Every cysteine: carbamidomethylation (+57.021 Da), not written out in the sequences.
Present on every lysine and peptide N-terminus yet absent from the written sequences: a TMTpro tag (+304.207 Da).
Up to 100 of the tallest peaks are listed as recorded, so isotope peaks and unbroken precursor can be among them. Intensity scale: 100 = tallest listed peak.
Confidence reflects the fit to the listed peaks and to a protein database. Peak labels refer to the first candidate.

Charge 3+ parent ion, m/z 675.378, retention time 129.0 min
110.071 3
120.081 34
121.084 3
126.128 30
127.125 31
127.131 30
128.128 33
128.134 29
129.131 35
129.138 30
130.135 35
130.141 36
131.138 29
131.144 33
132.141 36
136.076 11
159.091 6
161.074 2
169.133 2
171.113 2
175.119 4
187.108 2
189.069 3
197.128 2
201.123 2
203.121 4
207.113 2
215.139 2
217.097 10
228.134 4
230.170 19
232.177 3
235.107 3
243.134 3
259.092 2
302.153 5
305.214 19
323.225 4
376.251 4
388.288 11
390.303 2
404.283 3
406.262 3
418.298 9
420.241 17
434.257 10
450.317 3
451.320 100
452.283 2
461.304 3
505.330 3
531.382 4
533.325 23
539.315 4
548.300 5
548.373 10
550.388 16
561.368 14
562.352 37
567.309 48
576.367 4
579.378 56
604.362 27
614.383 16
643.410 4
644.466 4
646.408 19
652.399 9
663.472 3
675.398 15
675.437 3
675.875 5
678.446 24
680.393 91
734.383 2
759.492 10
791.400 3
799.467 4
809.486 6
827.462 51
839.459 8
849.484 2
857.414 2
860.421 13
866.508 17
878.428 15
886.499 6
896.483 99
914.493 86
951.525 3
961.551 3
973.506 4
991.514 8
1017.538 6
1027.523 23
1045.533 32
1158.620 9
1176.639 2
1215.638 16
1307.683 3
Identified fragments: 120.081 imm F; 121.084 imm F isotope; 126.128 tag reporter; 127.125 tag reporter; 127.131 tag reporter; 128.128 tag reporter; 128.134 tag reporter; 129.131 tag reporter; 129.138 tag reporter; 130.135 tag reporter; 130.141 tag reporter; 131.138 tag reporter; 131.144 tag reporter; 132.141 tag reporter; 161.074 internal GM-CO; 171.113 internal LG; 189.069 internal GM; 207.113 internal FS-CO; 217.097 internal FS-H2O; 228.134 internal VQ; 235.107 internal FS; 302.153 internal MLG; 305.214 cleaved tag; 420.241 b1; 451.320 y1; 539.315 a2; 561.368 y2-H2O; 562.352 y2-NH3; 567.309 b2; 579.378 y2; 652.399 a3; 678.446 y3; 680.393 b3; 799.467 a4; 809.486 y4; 827.462 b4; 849.484 y5-NH3; 866.508 y5; 886.499 a5; 896.483 b5-H2O; 914.493 b5; 1017.538 a6; 1027.523 b6-H2O; 1045.533 b6; 1158.620 b7; 1215.638 b8
Top candidate: DFIFSMLGMVQK
Probability: 99%
Close rivals: none
Mods: only the fixed ones | Theoretical neutral mass: 2023.1132 Da | Cleavages seen: 11 of 11 | Protein match: Nucleotidyltransferase MB21D2 (Mb21d2, D3Z742) | Protein positions: 64-75 | Precursor neutral mass: 2023.112 Da | Residues the ladder does not order: none

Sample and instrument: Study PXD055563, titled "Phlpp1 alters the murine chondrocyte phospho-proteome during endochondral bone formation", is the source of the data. The origin of the sample is Mus musculus. The sample: material: chondrocytes; extract: total protein (unenriched); fraction: 08. Peptides were produced with trypsin as the protease. Note that the instrument was Orbitrap Fusion Lumos.